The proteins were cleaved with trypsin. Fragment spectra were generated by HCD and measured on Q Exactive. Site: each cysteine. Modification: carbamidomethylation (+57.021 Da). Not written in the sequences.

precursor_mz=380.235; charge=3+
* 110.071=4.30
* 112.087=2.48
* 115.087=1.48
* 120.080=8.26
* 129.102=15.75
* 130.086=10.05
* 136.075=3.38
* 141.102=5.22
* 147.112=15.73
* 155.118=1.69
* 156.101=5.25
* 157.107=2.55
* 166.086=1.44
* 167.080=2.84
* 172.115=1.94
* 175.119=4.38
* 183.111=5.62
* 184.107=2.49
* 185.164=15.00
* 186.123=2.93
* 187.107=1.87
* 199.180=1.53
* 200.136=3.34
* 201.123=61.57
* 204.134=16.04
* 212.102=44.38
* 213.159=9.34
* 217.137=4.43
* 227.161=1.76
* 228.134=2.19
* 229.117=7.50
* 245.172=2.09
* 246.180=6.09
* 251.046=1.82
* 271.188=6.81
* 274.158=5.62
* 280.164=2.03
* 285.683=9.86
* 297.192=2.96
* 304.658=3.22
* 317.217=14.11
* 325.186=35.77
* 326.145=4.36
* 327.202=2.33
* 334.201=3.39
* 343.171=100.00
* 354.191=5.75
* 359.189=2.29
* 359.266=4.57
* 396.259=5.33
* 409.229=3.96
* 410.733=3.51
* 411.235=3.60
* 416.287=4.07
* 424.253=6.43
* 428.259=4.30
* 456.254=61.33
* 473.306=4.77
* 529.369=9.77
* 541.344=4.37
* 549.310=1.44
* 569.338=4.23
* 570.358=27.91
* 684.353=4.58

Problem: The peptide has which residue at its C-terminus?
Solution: K, that is, lysine.

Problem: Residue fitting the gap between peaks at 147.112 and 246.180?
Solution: Measured gap 99.068 versus residue mass 99.068: a match to valine (V).

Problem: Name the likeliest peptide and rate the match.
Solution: RADLIPNLVK [0.99]

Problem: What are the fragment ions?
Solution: 112.087 -> immonium R-NH3; 129.102 -> y1-H2O; 130.086 -> y1-NH3; 147.112 -> y1; 184.107 -> int. PN-CO; 185.164 -> int. LV-CO; 201.123 -> int. DL-CO; 212.102 -> int. PN; 213.159 -> int. LV; 228.134 -> int. NL; 229.117 -> int. DL; 246.180 -> y2; 285.683 -> y5++; 325.186 -> b6-NH3++; 326.145 -> b3-NH3; 327.202 -> int. NLV; 343.171 -> b3; 359.266 -> y3; 424.253 -> int. PNLV; 428.259 -> a4; 456.254 -> b4; 473.306 -> y4; 541.344 -> a5; 569.338 -> b5; 570.358 -> y5

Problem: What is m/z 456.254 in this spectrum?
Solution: The ion observed at m/z 456.254 is b4. It represents the first 4 residues (RADL), charge 1+.

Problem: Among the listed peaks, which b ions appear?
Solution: b3, b4 and b5.